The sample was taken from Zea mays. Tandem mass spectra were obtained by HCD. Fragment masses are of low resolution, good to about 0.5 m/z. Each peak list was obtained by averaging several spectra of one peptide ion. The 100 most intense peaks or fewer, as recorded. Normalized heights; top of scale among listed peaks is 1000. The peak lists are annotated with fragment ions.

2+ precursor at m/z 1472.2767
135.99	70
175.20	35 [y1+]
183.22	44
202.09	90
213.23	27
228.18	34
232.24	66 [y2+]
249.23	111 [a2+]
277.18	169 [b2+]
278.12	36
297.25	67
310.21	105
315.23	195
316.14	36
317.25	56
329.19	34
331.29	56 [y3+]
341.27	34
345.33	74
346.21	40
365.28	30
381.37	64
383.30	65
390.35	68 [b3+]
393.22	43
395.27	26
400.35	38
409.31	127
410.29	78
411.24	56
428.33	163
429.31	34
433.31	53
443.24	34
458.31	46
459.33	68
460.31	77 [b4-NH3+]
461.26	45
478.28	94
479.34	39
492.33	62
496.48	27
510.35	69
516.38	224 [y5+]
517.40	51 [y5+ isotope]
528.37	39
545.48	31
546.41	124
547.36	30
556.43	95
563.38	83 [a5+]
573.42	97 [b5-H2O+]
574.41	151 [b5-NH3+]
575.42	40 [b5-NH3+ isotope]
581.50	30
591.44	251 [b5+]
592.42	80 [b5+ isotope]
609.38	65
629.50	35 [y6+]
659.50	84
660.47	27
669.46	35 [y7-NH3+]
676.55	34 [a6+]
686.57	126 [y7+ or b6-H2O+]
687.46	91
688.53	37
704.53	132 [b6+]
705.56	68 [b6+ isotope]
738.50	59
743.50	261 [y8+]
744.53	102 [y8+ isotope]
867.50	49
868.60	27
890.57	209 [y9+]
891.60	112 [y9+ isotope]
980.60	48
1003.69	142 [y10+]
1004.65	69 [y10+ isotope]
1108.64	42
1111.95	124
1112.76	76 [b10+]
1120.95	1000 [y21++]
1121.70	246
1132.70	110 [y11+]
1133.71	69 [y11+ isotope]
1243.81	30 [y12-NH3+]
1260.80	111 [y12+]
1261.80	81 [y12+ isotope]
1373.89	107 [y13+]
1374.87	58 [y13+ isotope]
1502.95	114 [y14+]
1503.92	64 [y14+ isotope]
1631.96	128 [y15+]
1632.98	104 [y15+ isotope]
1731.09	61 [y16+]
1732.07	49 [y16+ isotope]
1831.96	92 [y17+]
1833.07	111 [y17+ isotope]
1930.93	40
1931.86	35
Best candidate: IYISNLPPDVTVEELQELFGGIGQVGR - 99%
Calculated mass: 2942.5389 Da | Backbone bonds with an ion: 19 of 26